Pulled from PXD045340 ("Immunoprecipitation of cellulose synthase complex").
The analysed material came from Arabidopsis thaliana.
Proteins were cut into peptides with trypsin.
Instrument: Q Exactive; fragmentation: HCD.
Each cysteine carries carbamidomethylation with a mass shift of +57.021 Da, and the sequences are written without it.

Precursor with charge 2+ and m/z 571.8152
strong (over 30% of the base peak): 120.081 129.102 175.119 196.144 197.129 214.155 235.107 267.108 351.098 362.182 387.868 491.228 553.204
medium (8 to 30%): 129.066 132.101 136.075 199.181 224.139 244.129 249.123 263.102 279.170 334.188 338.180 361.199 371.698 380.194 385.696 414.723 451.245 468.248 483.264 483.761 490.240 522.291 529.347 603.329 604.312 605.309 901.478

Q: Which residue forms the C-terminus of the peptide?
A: Leucine or isoleucine, symbol L/I.

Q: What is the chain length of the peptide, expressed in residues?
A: Residue count: 9.

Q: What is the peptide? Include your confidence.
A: QIHEIKDFL - 0.99

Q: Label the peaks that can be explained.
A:
Imm-F 120.081
y1 132.101
a2 214.155
b2-H2O 224.139
y2 279.170
b3-H2O 361.199
b3-NH3 362.182
IHE internal 380.194
y7++ 451.245
b4-H2O 490.240
b4-NH3 491.228
y4 522.291
b5-H2O 603.329
b5-NH3 604.312
y7 901.478

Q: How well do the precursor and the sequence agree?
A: Theoretical m/z = 571.8139, thus error = +2.4 ppm.

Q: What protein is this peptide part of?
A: Large ribosomal subunit protein eL38z/eL38y (RPL38A, O22860), residues 4 to 12 (other genes whose proteins hold it: 4).

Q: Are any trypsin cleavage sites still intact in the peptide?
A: 1: after K6.

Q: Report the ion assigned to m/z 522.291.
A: At m/z 522.291: y4, corresponding to the last 4 residues (KDFL), charge 1+.